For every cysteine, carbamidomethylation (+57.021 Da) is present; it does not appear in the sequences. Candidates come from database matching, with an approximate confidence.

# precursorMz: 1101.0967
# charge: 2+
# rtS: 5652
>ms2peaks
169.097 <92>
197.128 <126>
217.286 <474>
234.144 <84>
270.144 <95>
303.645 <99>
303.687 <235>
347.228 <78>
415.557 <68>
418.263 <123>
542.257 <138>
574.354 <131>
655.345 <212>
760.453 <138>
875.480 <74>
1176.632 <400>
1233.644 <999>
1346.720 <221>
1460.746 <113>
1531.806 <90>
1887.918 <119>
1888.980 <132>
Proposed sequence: ITVPATSANIGPGFDSVGVALSK, 0.99
Modified residues: none | Calculated monoisotopic mass: 2200.1739 Da | Precursor mass error: +2.2 ppm | Matched intensity: 66% | Bonds covered: 10 of 22 | Protein: Homoserine kinase (thrB, Q8DUG4) | Location: 3-25 | Taxon: Streptococcus mutans | Precursor neutral mass: 2200.179 Da | Order not fixed by the main ion series: I1-S7, A8-N9, P12-F14, S16-V17, G18-V19, S22-K23
Explained peaks: y13 1233.64 | y12 1176.63 | y14 1346.72 | int(PATSAN) 542.26 | y8 760.45 | y6 574.35 | b2-H2O 197.13 | y4 418.26 | int(PAT) 270.14 | int(PA) 169.10 | y16 1531.81 | y2 234.14 | y3 347.23 | y9 875.48

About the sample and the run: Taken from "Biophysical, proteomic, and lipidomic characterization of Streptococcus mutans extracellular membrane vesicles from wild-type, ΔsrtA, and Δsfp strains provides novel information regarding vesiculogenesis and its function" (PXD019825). Material from Streptococcus mutans serotype C was analysed. Sample details: material: cytoplasmic membrane; medium: Terleckyj defined medium; genotype: wild type. Enzyme used for proteolysis: trypsin. What were the spectra measured on? Q Exactive HF.